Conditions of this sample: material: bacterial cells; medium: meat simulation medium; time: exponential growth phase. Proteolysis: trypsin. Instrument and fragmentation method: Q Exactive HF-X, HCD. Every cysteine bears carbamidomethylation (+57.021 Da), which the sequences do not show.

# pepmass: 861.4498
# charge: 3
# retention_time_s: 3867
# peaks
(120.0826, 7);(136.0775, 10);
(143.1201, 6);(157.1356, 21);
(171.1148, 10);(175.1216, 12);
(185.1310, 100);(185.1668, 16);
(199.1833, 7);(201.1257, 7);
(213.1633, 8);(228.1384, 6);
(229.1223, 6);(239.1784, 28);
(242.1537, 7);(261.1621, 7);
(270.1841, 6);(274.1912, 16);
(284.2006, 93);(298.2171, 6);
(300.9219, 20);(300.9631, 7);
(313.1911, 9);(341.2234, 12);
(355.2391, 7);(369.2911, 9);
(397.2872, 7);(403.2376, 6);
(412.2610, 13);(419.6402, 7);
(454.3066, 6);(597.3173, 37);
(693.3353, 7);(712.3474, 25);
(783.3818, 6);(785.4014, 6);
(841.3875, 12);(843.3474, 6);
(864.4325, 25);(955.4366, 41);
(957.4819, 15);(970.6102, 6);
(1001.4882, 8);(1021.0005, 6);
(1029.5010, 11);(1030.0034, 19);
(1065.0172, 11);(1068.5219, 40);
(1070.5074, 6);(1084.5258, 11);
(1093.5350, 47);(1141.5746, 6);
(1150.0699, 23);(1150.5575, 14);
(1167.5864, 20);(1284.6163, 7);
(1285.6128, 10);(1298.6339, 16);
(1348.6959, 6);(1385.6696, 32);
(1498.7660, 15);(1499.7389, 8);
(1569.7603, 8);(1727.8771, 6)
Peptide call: IAVLGAGSWGTALSMVLNEN(deam)GHEVR, probability 0.99
Modified residues: deamidation on N20 | Calculated mass: 2581.2959 Da | Share of listed intensity explained: 80% | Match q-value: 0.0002 | Protein: Glycerol-3-phosphate dehydrogenase [NAD(P)+] (gpsA, A0AAW9K1S8) | Residues: 5-29 | Taxon: Carnobacterium maltaromaticum | Observed mass: 2581.328 Da | Order not fixed by the main ion series: I1-A2, G7-S8, G10-T11, G21-H22
Assigned peaks:
  143.1201 internal AV-CO
  157.1356 a2
  171.1148 internal AV
  175.1216 y1
  185.1310 b2
  185.1668 internal VL-CO
  201.1257 internal LS
  213.1633 internal VL
  228.1384 internal LN
  229.1223 internal EV
  242.1537 internal LGA
  270.1841 internal VLG
  274.1912 y2
  284.2006 b3
  341.2234 internal AVLG
  369.2911 a4
  397.2872 b4
  403.2376 y3
  454.3066 b5
  597.3173 y5
  693.3353 y12++
  712.3474 y6
  785.4014 y14++
  841.3875 y7
  864.4325 y16++
  955.4366 y8
  957.4819 y17++
  1021.0005 y19-NH3++
  1029.5010 y19++
  1030.0034 y19++ 13C
  1065.0172 y20++
  1068.5219 y9
  1084.5258 y21-H2O++
  1093.5350 y21++
  1141.5746 y22-NH3++
  1150.0699 y22++
  1150.5575 y10-NH3
  1167.5864 y10
  1298.6339 y11
  1385.6696 y12
  1498.7660 y13
  1727.8771 y16